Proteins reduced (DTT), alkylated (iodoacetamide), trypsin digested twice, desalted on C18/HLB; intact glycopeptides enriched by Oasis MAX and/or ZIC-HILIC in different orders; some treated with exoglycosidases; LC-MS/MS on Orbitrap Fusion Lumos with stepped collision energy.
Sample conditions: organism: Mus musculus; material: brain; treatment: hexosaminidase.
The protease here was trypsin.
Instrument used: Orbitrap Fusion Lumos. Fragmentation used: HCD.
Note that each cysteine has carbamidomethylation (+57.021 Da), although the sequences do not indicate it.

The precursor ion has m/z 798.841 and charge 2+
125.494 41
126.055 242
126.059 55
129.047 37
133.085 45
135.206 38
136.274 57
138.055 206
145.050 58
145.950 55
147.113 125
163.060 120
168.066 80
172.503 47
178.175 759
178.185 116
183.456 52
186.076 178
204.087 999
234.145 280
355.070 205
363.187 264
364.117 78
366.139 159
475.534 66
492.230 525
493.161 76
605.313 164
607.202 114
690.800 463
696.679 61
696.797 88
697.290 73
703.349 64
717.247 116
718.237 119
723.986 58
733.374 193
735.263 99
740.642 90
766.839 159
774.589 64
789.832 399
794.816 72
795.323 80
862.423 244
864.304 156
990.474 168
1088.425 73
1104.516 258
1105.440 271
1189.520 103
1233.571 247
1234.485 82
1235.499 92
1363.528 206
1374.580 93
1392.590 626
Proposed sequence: SEM(ox)ENQEQIEESK (prob. 99%)
PTMs: oxidation on M3
Elemental formula: C62H101N17O30S
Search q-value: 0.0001
Protein: Protein disulfide-isomerase TMX3 (Tmx3, Q8BXZ1)
Position in protein: 418-430
Precursor neutral mass: 1595.667 Da
Peak annotations: y1 (147.11) | y2 (234.15) | y3 (363.19) | b3 (364.12) | y4 (492.23) | b4 (493.16) | y5 (605.31) | b5 (607.20) | y11++ (690.80) | b6-H2O (717.25) | b6-NH3 (718.24) | y6 (733.37) | b6 (735.26) | precursor-CH4SO++ (766.84) | precursor-H2O++ (789.83) | y7 (862.42) | b7 (864.30) | y8 (990.47) | b9-NH3 (1088.43) | y9 (1104.52) | b9 (1105.44) | b10 (1234.49) | b10 M+1 (1235.50) | b11 (1363.53)